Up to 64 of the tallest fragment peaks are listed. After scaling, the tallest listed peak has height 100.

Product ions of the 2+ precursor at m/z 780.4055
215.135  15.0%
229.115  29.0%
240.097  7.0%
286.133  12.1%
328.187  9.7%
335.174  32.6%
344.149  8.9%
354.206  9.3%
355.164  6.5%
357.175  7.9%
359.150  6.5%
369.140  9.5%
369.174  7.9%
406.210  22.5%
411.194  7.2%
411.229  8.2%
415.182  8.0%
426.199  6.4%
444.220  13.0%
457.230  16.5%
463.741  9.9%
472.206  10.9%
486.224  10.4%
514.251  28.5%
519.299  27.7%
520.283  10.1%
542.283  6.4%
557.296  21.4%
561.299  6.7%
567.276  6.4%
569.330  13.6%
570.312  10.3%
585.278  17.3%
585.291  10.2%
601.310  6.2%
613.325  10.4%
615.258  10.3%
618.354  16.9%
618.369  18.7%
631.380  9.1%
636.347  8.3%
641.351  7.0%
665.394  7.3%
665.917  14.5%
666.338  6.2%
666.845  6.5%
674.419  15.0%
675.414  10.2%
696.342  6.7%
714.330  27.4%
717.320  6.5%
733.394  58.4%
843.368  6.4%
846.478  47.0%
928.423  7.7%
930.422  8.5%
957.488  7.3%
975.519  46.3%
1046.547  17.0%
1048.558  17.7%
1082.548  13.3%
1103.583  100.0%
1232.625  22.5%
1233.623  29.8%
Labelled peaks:
335.174 → y3
406.210 → y4
519.299 → y5
618.369 → y6
733.394 → y7
846.478 → y8
975.519 → y9
1046.547 → y10
1103.583 → y11
1232.625 → y12
666.338 → y13^2
229.115 → b2
328.187 → b3
457.230 → b4
514.251 → b5
585.291 → b6
714.330 → b7
567.276 → b6-H2O
557.296 → a6
357.175 → int VEGA
666.845 → y13^2 iso1
1233.623 → y12 iso1
Proposed sequence: IDVEGAELDVLAGMK, 0.99
Mass error: +3.3 ppm; Explained intensity: 59%; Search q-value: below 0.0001; From protein: Methyltransferase (CCNA_01056, A0A0H3C6D5); Residues: 338-352; Protein's organism: Caulobacter vibrioides; Precursor neutral mass: 1558.796 Da; Order taken from the database: I1-D2, G13-K15

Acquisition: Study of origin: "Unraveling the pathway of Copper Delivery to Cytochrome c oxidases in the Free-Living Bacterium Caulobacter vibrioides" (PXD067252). Species sampled: Caulobacter vibrioides NA1000. Sample conditions: strain: NA1000; material: whole cells. enzyme=trypsin. Tandem mass spectra were obtained on timsTOF Pro.